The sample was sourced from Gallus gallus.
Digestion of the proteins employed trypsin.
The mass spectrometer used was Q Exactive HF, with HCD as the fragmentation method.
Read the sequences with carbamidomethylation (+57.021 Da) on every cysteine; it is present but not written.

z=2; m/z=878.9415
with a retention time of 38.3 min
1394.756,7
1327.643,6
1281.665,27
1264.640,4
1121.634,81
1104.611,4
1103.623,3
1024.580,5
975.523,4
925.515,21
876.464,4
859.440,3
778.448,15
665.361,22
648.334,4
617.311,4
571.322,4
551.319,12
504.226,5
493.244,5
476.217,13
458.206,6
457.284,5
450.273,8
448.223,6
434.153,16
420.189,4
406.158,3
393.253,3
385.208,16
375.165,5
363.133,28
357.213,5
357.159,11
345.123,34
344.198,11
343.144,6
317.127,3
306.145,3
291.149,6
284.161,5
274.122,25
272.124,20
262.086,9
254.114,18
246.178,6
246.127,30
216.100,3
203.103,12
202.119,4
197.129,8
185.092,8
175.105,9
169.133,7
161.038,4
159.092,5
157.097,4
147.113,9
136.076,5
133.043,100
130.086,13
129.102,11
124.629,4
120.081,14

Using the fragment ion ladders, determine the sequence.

Precursor at m/z 878.9415 and 2+, hence neutral mass 1755.868 Da.

y ladder, starting at 19.018 for water plus a proton, read from the C-terminus:
y1 147.113: +128.095 = K
y2 246.178: +99.065 = V
y3 393.253: +147.075 = F
y4 450.273: +57.020 = G
y5 551.319: +101.046 = T
y6 665.361: +114.042 = N
y7 778.448: +113.087 = L/I
y8 925.515: +147.067 = F
y9 1024.580: +99.065 = V
y10 1121.634: +97.054 = P
y11 1281.665: +160.031 = C(+57.02)
y12 1394.756: +113.091 = L/I
Delta mass, final y ion to intact peptide (MH+): 362.12 = an open gap

Starting from a proton (1.007), the b series reads from the N-terminus:
b2 203.103: +202.096 = a gap (could be A + M, or T + T, in either order)
b3 363.133: +160.030 = C(+57.02)
b4 476.217: +113.084 = L/I

These singly charged ions give only part of the sequence: <gap 202.096>CLCPVFLNTGFVK. Read L as L or I.

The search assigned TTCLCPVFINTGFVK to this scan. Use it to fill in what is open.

Gap 202.096 -> TT (202.095)
Peptide mass: 1755.869 Da (calculated).

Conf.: 99%
Annotation:
imm(F) 120.08
y1-H2O+ 129.10
y1-NH3+ 130.09
imm(C(cam)) 133.04
y1+ 147.11
int. PV-CO 169.13
a2+ 175.11
b2-H2O+ 185.09
int. PV 197.13
b2+ 203.10
int. NT 216.10
int. CL-CO 246.13
y2+ 246.18
int. TC 262.09
int. CL 274.12
int. TGF 306.15
int. PVF 344.20
b3-H2O+ 345.12
int. CPV 357.16
b3+ 363.13
y3+ 393.25
int. NTGF 420.19
int. CLC 434.15
a4+ 448.22
y4+ 450.27
int. PVFI 457.28
b4-H2O+ 458.21
b4+ 476.22
int. CPVF 504.23
y5+ 551.32
int. PVFIN 571.32
y6-NH3+ 648.33
y6+ 665.36
y7+ 778.45
y8+ 925.52
y9+ 1024.58
y10-H2O+ 1103.62
y10-NH3+ 1104.61
y10+ 1121.63
y11-NH3+ 1264.64
y11+ 1281.67
y12+ 1394.76